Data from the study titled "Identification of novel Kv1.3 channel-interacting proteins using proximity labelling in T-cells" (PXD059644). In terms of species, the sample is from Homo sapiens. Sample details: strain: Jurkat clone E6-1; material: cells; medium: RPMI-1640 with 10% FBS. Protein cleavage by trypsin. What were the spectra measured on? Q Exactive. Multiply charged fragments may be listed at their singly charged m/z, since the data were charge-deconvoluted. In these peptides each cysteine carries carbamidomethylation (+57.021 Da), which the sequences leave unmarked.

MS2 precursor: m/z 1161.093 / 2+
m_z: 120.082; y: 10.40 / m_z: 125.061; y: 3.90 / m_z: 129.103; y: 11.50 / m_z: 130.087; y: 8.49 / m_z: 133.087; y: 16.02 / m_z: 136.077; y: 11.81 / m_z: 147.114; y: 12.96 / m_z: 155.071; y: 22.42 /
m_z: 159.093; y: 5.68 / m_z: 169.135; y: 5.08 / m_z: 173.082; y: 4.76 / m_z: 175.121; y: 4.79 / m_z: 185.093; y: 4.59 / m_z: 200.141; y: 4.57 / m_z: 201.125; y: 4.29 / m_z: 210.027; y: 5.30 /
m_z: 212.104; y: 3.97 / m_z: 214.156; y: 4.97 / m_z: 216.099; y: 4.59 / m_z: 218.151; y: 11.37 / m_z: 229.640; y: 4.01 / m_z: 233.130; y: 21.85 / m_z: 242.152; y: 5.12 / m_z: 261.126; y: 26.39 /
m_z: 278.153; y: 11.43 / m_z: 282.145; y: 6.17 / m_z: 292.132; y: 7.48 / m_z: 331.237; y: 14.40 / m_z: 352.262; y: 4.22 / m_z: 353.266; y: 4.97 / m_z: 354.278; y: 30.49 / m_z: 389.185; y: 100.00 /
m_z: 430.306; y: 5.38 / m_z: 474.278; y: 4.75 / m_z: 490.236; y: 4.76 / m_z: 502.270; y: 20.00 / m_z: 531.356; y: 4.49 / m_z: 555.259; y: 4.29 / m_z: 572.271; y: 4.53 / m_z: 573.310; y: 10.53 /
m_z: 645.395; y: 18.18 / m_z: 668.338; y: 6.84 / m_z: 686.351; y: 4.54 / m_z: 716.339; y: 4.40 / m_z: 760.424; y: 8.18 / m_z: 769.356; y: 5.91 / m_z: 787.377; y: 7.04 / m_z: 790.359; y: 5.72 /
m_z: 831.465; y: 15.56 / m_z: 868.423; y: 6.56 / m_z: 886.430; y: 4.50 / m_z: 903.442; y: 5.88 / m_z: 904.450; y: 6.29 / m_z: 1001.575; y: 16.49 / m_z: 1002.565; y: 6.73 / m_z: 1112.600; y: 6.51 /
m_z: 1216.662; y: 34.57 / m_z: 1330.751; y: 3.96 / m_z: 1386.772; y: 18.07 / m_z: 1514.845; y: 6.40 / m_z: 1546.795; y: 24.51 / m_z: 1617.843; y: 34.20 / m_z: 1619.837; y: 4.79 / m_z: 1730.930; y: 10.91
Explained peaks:
mz,ion
389.185,PYQ internal
1216.662,y12
1617.843,y16
1546.795,y15
502.270,PYQI internal
645.395,y6
1386.772,y14
1001.575,y10
831.465,y8
331.237,y3
147.114,y1
136.077,Imm-Y
129.103,y1-H2O
218.151,y2
1730.930,y17
573.310,PYQIA internal
130.087,y1-NH3
760.424,y7
1112.600,y11-NH3
282.145,b3-H2O
430.306,y4
242.152,GLA internal
490.236,TPYQ internal
185.093,b2-H2O
200.141,y2-H2O
686.351,b6-H2O
531.356,y5
201.125,y2-NH3
Candidate sequences:
* TTPYQIACGISQGLADNTVIAK - 99%
Modifications: only the fixed ones
Molecular formula: C100H165N27O34S
Theoretical neutral mass: 2320.1733 Da
Cleavages seen: 14 of 21
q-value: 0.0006
Observed mass: 2320.171 Da
Order not shown by the fragments: T1-Q5, G9-I10, S11-Q12, G13-L14